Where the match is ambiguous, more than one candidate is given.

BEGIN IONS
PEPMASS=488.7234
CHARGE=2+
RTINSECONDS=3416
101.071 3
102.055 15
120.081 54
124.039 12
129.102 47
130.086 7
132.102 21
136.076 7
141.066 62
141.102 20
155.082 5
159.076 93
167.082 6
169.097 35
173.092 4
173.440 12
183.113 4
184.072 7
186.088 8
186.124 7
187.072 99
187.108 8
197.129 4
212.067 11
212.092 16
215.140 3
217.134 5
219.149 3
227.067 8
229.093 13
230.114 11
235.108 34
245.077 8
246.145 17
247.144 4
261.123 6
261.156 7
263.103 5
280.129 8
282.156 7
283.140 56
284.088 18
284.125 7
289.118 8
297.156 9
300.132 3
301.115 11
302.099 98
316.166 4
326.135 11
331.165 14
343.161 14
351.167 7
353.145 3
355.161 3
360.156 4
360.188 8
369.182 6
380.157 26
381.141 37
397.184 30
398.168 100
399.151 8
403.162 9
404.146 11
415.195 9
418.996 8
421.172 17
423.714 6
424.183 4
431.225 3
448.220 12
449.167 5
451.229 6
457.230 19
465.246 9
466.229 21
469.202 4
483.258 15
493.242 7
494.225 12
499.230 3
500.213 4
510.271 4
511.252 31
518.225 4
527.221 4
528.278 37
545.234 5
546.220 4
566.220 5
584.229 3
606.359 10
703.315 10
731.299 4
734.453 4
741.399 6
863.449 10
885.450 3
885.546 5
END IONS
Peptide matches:
1. GEDFPANNI [99%]
Modified residues: none; Calculated mass: 975.4298 Da; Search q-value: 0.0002; Protein: Translocon-associated protein subunit alpha (SSR1, P43307); Protein's organism: Homo sapiens; Stretches of unproven order: G1-E2
Peak annotations:
- b2, 187.072
- b3, 302.099
- a2, 159.076
- PAN internal, 283.140
- imm F, 120.081
- y5, 528.278
- y5-NH3, 511.252
- PANN internal, 397.184
- y1, 132.102
- b3-H2O, 284.088
- a4, 421.172
- y2, 246.145
- imm E, 102.055
- y3-NH3, 343.161
- y3, 360.188
- b4, 449.167
- a5, 518.225
- b7, 731.299
- FPA internal, 316.166
- DFP internal, 360.156
- b5, 546.220
- ANN internal, 300.132
- y4, 431.225

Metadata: organism=Homo sapiens. Protease digestion: not performed. Analysis was carried out on Orbitrap Fusion.